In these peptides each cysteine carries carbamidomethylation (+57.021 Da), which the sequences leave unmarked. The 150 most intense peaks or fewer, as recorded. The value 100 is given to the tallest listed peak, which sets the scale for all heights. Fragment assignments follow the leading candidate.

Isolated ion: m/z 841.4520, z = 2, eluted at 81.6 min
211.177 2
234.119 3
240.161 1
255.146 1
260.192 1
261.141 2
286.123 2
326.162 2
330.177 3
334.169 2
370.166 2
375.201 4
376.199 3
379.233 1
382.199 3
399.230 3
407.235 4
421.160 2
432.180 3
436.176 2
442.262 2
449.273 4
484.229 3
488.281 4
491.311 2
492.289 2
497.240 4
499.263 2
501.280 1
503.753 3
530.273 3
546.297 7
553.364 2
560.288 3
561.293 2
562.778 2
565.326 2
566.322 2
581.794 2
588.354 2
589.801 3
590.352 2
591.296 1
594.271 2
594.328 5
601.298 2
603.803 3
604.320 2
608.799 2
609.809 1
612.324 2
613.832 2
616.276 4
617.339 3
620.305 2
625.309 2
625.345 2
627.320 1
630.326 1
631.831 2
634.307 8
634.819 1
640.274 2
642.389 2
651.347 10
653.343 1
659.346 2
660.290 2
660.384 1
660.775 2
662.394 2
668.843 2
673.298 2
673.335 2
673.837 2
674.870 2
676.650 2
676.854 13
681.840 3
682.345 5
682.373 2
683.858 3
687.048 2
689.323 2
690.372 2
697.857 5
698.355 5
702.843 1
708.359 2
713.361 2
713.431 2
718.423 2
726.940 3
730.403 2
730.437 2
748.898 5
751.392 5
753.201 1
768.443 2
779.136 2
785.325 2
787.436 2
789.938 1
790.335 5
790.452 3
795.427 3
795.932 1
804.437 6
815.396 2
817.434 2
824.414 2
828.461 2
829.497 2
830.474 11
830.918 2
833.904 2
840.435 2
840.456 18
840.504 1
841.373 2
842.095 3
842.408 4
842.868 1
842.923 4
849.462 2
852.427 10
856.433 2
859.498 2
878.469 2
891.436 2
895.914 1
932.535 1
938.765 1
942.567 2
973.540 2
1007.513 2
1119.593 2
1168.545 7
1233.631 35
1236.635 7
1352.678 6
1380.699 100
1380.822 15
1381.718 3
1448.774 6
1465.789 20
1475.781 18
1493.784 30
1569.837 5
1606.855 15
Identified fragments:
m/z 375.201: int. LNF
m/z 407.235: b_4
m/z 449.273: y_4
m/z 488.281: int. LNFL
m/z 503.753: b_10++
m/z 546.297: y_5-NH3
m/z 560.288: b_11++
m/z 608.799: b_12-NH3++
m/z 681.840: b_13-H2O++
m/z 682.345: b_13-NH3++
m/z 697.857: y_13-H2O++
m/z 698.355: y_13-H2O++ isotope
m/z 751.392: b_7
m/z 795.427: b_15-NH3++
m/z 795.932: b_15-NH3++ isotope
m/z 830.474: y_8
m/z 852.427: b_8
m/z 1119.593: b_11
m/z 1233.631: b_12
m/z 1380.699: b_13
m/z 1465.789: a_14
m/z 1475.781: b_14-H2O
m/z 1493.784: b_14
m/z 1606.855: b_15
Top hit: LVGHWGTTPGLNFLIG 0.99
Modifications: none | Chemical formula: C80H120N20O20 | Monoisotopic mass: 1680.8988 Da | Cleavages seen: 9 of 15 | Neutral mass: 1680.889 Da

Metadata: Proteolytic enzyme: trypsin.